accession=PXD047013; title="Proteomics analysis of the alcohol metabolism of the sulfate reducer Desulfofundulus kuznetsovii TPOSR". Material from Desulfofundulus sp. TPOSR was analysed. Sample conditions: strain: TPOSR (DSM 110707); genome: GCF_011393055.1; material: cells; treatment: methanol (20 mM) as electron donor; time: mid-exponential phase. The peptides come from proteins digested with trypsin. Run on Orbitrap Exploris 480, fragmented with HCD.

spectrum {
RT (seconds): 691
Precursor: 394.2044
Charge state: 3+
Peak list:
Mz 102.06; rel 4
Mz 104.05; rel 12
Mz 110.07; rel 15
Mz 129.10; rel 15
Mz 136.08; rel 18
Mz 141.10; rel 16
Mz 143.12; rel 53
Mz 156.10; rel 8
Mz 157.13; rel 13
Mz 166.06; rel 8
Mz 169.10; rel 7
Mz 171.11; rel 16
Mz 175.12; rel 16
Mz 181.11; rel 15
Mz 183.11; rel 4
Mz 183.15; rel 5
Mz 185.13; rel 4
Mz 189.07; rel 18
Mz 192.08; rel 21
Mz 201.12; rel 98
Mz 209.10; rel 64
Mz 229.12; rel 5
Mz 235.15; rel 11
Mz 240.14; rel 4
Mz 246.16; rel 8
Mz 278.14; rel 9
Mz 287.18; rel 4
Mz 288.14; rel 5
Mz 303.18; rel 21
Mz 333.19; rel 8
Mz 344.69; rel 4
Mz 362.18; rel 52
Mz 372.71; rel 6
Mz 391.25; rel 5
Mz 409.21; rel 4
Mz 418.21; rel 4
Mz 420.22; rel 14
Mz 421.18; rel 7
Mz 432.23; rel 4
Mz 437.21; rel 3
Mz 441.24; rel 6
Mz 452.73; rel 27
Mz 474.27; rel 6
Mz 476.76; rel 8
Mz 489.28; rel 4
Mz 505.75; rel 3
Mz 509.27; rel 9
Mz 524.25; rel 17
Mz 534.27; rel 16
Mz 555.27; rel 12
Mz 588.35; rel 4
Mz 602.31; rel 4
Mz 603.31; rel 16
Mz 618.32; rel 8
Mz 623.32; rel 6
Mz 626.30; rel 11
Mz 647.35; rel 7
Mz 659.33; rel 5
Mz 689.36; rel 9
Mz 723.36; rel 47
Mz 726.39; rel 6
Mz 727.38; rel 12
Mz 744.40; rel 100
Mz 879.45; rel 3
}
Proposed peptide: AVMGVPAHDQR
Estimated probability: 99%
Modified residues: none | Chemical formula: C49H81N17O15S | Error: +8.0 ppm | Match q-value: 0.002 | Order not fixed by the main ion series: A1-V2, G4-V5
Fragment matches: 143.12 is a2, 362.18 is y6++, 723.36 is y6, 303.18 is y2, 175.12 is y1, 171.11 is b2, 110.07 is imm. H, 555.27 is y4, 104.05 is imm. M, 626.30 is y5, 278.14 is y4++, 421.18 is int. PAHD, 288.14 is int. VMG, 418.21 is y3, 505.75 is y9++, 879.45 is y8